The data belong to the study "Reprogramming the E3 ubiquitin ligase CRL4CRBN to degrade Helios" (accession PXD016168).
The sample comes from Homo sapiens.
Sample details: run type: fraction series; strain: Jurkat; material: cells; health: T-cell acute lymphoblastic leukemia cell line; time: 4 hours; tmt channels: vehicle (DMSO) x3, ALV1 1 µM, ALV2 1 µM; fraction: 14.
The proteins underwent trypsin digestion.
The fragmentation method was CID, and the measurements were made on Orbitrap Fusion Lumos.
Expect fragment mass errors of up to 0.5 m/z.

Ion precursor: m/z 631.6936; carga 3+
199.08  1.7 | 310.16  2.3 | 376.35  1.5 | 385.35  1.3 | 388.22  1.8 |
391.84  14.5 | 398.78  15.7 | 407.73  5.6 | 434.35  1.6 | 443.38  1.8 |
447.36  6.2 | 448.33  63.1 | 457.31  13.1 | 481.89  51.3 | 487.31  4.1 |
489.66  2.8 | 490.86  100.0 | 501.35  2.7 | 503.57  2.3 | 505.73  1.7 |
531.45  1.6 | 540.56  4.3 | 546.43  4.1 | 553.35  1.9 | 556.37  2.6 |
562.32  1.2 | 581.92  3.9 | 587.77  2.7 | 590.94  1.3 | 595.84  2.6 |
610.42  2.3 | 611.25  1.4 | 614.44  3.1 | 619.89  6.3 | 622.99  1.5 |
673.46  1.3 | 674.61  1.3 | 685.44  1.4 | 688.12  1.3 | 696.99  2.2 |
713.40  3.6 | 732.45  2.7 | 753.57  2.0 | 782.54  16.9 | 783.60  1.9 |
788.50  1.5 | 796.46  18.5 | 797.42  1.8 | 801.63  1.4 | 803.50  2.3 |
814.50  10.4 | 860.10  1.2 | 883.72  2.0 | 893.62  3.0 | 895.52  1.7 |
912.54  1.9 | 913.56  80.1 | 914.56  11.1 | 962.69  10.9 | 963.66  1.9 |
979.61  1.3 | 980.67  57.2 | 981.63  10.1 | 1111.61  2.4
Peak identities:
y9++: 490.86
b6: 913.56
y9: 980.67
y9-H2O++: 481.89
b5-H2O: 796.46
y7: 782.54
y7++: 391.84
b6++: 457.31
b6 iso1: 914.56
y9-H2O: 962.69
b5: 814.50
y9 iso1: 981.63
y10++: 540.56
b2: 487.31
y11-H2O++: 581.92
b4: 713.40
y5: 614.44
y4: 501.35
b9-H2O++: 595.84
b8: 1111.61
b11++: 696.99
b12++: 753.57
y7 iso1: 783.60
y9-H2O iso1: 963.66
b5-H2O iso1: 797.42
Best candidate: [TMT6plex]-QEPETVPTPALLNVR - almost certain
PTMs: a TMT 6/10/11-plex tag on the N-terminus
Monoisotopic mass: 1892.0570 Da
Backbone bonds with an ion: 8 of 14
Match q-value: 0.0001
Protein: Protein strawberry notch homolog 1 (SBNO1, A3KN83)
Precursor neutral mass: 1892.059 Da
Stretches of unproven order: Q1-E2, P3-E4, P7-T8, P9-A10, N13-R15